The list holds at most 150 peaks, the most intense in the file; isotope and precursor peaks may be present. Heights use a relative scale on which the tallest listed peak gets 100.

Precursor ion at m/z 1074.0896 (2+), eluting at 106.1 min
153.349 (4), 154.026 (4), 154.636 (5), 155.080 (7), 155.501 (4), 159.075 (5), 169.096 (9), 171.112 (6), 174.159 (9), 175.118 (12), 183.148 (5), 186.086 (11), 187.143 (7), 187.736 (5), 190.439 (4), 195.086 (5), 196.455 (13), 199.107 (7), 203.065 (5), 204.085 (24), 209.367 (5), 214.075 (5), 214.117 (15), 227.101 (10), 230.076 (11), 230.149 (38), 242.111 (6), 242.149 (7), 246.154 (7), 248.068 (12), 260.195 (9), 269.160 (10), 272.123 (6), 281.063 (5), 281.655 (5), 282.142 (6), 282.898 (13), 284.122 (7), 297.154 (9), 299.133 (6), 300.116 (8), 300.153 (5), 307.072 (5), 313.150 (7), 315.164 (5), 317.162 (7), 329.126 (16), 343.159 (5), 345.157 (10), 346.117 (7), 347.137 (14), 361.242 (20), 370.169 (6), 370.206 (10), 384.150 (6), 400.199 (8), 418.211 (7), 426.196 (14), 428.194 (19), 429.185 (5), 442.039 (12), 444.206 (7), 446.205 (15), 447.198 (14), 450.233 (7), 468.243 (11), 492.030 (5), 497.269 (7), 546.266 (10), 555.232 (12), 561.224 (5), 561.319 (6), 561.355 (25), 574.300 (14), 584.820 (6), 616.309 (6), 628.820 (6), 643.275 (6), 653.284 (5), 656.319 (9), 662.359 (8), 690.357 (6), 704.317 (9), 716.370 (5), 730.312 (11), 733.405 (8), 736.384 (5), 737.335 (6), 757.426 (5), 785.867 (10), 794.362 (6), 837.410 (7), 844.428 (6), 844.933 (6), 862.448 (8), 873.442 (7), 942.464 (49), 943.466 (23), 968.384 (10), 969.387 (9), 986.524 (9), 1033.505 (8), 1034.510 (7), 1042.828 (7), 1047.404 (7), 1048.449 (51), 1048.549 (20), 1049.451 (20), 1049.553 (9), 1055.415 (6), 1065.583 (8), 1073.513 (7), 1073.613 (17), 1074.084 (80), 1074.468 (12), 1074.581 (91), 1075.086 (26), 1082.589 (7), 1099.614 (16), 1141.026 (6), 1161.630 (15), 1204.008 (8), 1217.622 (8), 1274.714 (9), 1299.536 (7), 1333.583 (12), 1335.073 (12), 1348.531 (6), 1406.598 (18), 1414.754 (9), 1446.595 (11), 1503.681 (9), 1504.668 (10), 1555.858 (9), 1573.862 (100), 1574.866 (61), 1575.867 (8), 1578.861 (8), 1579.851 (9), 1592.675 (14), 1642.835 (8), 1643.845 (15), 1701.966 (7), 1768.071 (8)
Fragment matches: 260.195 y(2), 361.242 y(3), 561.355 y(5), 733.405 y(7), 862.448 y(8), 1048.549 y(10), 1161.630 y(11), 1274.714 y(12), 1573.862 y(15), 1701.966 y(16), 214.117 b(3), 345.157 b(4), 446.205 b(5), 574.300 b(6), 873.442 b(9), 986.524 b(10), 1099.614 b(11), 1414.754 b(14), 736.384 b(15)^2, 844.428 b(17)^2, 1555.858 y(15)-18, 428.194 b(5)-18, 1082.589 b(11)-17, 584.820 b(12)-18^2, 317.162 a(4), 418.211 a(5), 1074.084 parent^2, 282.142 internal-PTT-18, 300.153 internal-PTT, 347.137 internal-GGMT, 844.933 b(17)^2 13C, 1049.553 y(10) 13C, 1074.581 parent^2 13C, 1075.086 parent^2 13C2, 1574.866 y(15) 13C, 1575.867 y(15) 13C2
Proposed sequence: VGGMTKPTTLISVEGDTVTLK (confidence 99%)
Formula: C93H163N23O32S; Matched intensity: 40%; Bond coverage: 14 of 20; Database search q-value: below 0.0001

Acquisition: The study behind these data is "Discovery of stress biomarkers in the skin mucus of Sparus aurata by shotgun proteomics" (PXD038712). In terms of species, the sample is from Sparus aurata. Sample conditions: material: skin mucus; treatment: hypoxia. Proteins were subjected to digestion with trypsin. Run on Q Exactive.